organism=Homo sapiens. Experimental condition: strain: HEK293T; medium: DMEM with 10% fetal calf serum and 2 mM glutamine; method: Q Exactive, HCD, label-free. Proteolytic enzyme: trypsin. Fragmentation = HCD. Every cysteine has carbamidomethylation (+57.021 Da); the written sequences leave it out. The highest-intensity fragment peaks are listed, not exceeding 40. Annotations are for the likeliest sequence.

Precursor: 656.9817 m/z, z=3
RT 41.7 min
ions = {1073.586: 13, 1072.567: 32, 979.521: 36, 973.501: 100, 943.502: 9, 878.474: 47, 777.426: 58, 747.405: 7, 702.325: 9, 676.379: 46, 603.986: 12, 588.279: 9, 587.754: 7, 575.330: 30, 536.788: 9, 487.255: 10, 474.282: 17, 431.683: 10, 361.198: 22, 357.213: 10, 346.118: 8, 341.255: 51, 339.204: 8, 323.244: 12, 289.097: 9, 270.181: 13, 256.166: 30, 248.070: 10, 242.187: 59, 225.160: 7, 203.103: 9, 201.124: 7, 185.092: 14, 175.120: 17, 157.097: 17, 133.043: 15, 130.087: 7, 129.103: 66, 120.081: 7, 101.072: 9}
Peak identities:
175.120,y1
361.198,y2
474.282,y3
575.330,y4
676.379,y5
777.426,y6
878.474,y7
979.521,y8
157.097,b2
270.181,b3
357.213,b4
588.279,b6
702.325,b7
339.204,b4-H2O
129.103,a2
242.187,a3
185.092,internal-TT-H2O
201.124,internal-LS
203.103,internal-TT
248.070,internal-SC
289.097,internal-CQ
346.118,internal-CAN
101.072,immonium Q
133.043,immonium C(cam)
Proposed peptide: VGLSCANCQTTTTTLWR
ID confidence: very strong
Competing matches: n/a
PTMs: only the fixed ones | Formula: C81H133N25O28S2 | Intensity explained: 63% | Protein: Transcription factor GATA-4 (GATA4, P43694) | Species: Homo sapiens | Measured neutral mass: 1967.923 Da